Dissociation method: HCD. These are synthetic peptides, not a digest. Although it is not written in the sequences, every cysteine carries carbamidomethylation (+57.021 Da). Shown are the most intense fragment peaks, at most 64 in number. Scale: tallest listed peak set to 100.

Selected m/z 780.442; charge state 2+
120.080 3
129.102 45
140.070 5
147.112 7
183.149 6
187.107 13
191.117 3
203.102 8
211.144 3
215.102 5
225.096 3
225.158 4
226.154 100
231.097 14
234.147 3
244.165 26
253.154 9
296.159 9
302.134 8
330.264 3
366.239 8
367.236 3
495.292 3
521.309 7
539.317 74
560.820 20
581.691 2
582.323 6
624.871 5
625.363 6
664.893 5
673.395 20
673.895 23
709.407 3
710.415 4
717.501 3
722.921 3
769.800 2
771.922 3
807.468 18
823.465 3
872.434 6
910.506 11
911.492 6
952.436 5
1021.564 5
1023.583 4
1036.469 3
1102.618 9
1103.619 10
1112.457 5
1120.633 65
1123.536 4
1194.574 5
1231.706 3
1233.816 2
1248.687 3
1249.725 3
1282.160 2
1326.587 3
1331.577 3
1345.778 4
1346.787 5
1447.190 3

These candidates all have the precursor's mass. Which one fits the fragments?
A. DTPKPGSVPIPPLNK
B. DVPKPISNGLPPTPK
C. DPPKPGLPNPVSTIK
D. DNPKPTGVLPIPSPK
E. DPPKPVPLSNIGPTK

DVPKPISNGLPPTPK, option B.

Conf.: confident
Peak annotations: {"147.112": "y1", "244.165": "y2", "539.317": "y5", "823.465": "y8", "910.506": "y9", "1023.583": "y10", "1120.633": "y11", "560.820": "y11²⁺", "624.871": "y12²⁺", "1345.778": "y13", "673.395": "y13²⁺", "722.921": "y14²⁺", "215.102": "b2", "1021.564": "b10", "129.102": "y1-H2O", "226.154": "y2-H2O", "521.309": "y5-H2O", "1102.618": "y11-H2O", "1231.706": "y12-NH3", "187.107": "a2", "771.922": "prec-NH3²⁺", "183.149": "internal PI-CO", "211.144": "internal PI", "296.159": "internal PPT", "582.323": "internal PISNGL", "673.895": "y13²⁺ isotope", "1103.619": "y11-H2O isotope", "1346.787": "y13 isotope"}